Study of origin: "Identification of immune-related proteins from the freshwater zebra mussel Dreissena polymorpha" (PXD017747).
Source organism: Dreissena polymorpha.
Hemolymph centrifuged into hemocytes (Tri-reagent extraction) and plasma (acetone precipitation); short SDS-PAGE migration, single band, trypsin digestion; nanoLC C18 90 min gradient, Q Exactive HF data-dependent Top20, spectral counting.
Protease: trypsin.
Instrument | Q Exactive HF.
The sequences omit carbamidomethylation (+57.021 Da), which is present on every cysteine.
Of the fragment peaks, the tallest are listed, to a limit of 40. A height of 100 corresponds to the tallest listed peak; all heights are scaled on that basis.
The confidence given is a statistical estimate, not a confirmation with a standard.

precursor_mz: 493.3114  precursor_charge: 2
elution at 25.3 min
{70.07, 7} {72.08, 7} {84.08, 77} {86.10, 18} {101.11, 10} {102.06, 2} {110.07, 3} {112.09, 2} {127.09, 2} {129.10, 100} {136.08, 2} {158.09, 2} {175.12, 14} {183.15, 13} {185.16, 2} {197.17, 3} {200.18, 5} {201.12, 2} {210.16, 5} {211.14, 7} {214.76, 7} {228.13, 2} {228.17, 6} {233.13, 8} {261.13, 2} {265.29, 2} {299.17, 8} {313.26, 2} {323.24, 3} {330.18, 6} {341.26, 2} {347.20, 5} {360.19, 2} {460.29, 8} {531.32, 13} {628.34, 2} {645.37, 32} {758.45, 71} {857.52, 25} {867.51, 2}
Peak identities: 175.12 [y1], 347.20 [y3], 460.29 [y4], 531.32 [y5], 645.37 [y6], 758.45 [y7], 857.52 [y8], 228.17 [b2], 341.26 [b3], 158.09 [y1-NH3], 330.18 [y3-NH3], 628.34 [y6-NH3], 210.16 [b2-H2O], 211.14 [b2-NH3], 323.24 [b3-H2O], 101.11 [a1], 200.18 [a2], 313.26 [a3], 228.13 [int IN], 299.17 [int INA], 72.08 [immonium V], 84.08 [immonium K-NH3], 86.10 [immonium L/I], 112.09 [immonium R-NH3]
First choice: KVINALTAR
How sure: almost certain
Modifications: none; Chemical formula: C43H80N14O12; Calculated monoisotopic mass: 984.6080 Da; Share of listed intensity explained: 68%; Bond coverage: 7 of 8; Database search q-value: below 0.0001; Protein match: Uncharacterized protein (DPMN_037632, A0A9D4MDX9); Residues: 93-101; Organism: Dreissena polymorpha